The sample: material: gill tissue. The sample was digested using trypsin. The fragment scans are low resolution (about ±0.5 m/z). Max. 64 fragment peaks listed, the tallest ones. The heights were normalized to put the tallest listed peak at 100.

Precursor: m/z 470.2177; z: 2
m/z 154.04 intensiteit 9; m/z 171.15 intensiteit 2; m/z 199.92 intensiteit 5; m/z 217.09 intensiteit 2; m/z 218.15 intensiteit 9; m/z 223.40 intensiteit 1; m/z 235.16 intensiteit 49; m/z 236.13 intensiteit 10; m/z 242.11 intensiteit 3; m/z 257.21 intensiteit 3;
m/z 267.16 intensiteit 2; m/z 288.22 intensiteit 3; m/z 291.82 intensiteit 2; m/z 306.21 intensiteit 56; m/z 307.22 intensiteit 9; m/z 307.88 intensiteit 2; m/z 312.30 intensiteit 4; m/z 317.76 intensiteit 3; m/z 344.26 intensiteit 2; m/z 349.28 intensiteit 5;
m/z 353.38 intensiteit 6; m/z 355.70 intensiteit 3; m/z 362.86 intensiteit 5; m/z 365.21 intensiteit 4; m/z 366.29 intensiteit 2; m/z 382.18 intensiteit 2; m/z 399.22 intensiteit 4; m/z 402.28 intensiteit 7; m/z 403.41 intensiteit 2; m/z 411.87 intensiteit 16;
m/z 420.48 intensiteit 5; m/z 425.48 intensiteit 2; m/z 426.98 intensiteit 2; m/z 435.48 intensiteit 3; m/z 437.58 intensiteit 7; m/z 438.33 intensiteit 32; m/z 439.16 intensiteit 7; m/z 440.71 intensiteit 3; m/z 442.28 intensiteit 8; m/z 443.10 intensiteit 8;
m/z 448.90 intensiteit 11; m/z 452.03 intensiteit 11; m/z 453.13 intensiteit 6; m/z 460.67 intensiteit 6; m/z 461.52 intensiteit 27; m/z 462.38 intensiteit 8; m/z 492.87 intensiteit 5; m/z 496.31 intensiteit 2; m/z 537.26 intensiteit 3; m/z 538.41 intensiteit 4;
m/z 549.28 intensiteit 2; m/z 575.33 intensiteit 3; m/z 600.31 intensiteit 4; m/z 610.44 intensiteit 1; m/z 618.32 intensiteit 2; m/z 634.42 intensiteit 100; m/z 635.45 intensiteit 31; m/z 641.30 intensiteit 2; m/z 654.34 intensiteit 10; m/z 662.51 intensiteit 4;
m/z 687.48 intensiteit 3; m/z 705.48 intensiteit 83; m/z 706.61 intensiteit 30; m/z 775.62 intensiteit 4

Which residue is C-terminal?
K (lysine).

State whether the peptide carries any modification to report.
Yes: oxidation on M2 and oxidation on M7.

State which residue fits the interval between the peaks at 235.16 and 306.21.
The gap equals 71.05 and corresponds to alanine (A), which has a residue mass of 71.04.

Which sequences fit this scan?
SM(ox)APATM(ox)AK, almost certain

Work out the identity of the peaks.
y6 at 634.42, y7 at 705.48, b3 at 306.21, b2 at 235.16, y6 iso1 at 635.45, y7 iso1 at 706.61, prec-H2O 2+ at 461.52, y2 at 218.15, y3 at 365.21, y5 at 537.26, y6 2+ at 317.76, y7-H2O at 687.48, b3-H2O at 288.22, b6 at 575.33

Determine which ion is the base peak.
For m/z 634.42, the assignment is y6: the last 6 residues (PATMAK), charge 1+.

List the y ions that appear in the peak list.
y2, y3, y5, y6 and y7.

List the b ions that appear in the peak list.
b2, b3 and b6.

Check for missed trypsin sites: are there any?
None were missed.